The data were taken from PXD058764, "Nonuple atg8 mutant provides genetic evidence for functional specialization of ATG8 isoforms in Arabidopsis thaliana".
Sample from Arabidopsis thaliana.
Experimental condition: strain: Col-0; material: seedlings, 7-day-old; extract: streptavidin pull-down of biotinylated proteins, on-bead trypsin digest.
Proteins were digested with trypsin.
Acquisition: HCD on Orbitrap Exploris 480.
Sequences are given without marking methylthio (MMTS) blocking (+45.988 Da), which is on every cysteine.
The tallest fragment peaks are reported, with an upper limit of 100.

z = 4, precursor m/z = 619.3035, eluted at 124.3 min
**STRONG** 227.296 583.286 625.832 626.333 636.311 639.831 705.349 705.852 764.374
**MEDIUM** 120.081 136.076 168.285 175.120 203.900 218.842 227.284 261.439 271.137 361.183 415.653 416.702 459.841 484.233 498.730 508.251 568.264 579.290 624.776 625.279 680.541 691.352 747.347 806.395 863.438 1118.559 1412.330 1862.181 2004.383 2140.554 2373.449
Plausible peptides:
1. HLDTLHDYLGLMMAVQGAFADR | 99%
Modifications: none | Formula: C109H168N30O32S2 | Calculated monoisotopic mass: 2473.1882 Da | Error: -1.3 ppm | Cleavages seen: 11 of 21
Fragment annotation: {"imm. F": 120.081, "imm. Y": 136.076, "y1": 175.120, "y3": 361.183, "b7²⁺": 416.702, "y4": 508.251, "y5": 579.290, "b10²⁺": 583.286, "y6": 636.311, "b11²⁺": 639.831, "b12²⁺": 705.349, "b12²⁺ isotope": 705.852, "y7-NH3": 747.347, "y7": 764.374, "b14²⁺": 806.395, "y8": 863.438}